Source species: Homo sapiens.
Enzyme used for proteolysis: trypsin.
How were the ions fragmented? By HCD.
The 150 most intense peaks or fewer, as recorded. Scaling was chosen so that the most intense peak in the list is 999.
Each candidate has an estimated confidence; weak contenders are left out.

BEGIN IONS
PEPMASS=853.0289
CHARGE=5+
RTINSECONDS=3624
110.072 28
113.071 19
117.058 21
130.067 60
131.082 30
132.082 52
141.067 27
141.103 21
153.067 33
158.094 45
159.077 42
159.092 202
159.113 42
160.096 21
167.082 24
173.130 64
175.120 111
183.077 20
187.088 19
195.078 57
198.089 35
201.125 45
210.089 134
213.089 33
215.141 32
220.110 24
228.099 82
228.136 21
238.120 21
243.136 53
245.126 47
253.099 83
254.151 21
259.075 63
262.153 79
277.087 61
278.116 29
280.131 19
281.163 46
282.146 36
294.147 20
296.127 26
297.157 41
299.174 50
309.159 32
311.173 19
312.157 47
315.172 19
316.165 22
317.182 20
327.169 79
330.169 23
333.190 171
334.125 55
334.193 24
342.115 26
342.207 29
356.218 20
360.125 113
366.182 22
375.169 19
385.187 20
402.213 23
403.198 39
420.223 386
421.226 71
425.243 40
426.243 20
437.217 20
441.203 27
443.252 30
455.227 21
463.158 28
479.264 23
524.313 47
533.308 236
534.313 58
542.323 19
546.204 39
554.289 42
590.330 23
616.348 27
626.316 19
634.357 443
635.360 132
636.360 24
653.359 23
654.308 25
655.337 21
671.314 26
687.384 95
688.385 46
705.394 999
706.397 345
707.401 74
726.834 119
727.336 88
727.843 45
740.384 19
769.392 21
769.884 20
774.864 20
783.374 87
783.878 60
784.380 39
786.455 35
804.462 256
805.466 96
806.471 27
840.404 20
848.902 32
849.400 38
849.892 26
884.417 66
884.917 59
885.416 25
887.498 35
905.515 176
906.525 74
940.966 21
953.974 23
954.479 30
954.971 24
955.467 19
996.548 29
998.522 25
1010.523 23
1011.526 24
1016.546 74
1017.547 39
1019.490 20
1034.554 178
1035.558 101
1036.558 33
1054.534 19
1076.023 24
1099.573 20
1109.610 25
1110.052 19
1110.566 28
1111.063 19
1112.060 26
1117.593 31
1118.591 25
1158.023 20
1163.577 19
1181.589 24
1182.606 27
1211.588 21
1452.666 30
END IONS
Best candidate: GTSVQSIELVLPPHANHHGNTFGGQIMAWM[+15.9949]ETVATISASR, probability 0.65; GTSVQSIELVLPPHANHHGNTFGGQIM[+15.9949]AWMETVATISASR, probability 0.25
The doubt is over which residue is modified.
Protein: Acetyl-coenzyme A thioesterase (ACOT12, Q8WYK0) | Location: 180-219 | Organism: Homo sapiens | Observed mass: 4260.108 Da
Peaks accounted for under the best match:
* 175.120 = y1
* 262.153 = y2
* 333.190 = y3
* 420.223 = y4
* 533.308 = y5
* 634.357 = y6
* 705.394 = y7
* 804.462 = y8
* 905.515 = y9
* 1034.554 = y10
* 1181.589 = y11
* 159.077 = b2
* 158.094 = y1-NH3
* 245.126 = y2-NH3
* 316.165 = y3-NH3
* 402.213 = y4-H2O
* 403.198 = y4-NH3
* 616.348 = y6-H2O
* 687.384 = y7-H2O
* 786.455 = y8-H2O
* 887.498 = y9-H2O
* 1016.546 = y10-H2O
* 1117.593 = y11-CH4SO
* 1163.577 = y11-H2O
* 953.974 = y18-H2O++
* 141.067 = b2-H2O
* 228.099 = b3-H2O
* 327.169 = b4-H2O
* 455.227 = b5-H2O
* 996.548 = b10-H2O
* 131.082 = a2
* 173.130 = int(SI-CO)
* 201.125 = int(SI)
* 215.141 = int(TI)
* 228.136 = int(VQ)
* 243.136 = int(IE)
* 259.075 = int(M[+15.9949]E-H2O)
* 277.087 = int(M[+15.9949]E)
* 299.174 = int(GQI)
* 312.157 = int(SIE-H2O)
* 330.169 = int(SIE)
* 334.125 = int(WM[+15.9949])
* 342.207 = int(ELV)
* 356.218 = int(IEL)
* 443.252 = int(SIEL)
* 110.072 = imm(H)
* 159.092 = imm(W)
* 160.096 = imm(W) isotope
* 334.193 = y3 isotope
* 421.226 = y4 isotope
* 534.313 = y5 isotope
* 635.360 = y6 isotope
* 636.360 = y6 2nd isotope
* 688.385 = y7-H2O isotope
* 706.397 = y7 isotope
* 707.401 = y7 2nd isotope
* 805.466 = y8 isotope
* 806.471 = y8 2nd isotope
* 906.525 = y9 isotope
* 954.479 = y18-H2O++ isotope
* 1017.547 = y10-H2O isotope
* 1035.558 = y10 isotope
* 1036.558 = y10 2nd isotope
* 1118.591 = y11-CH4SO isotope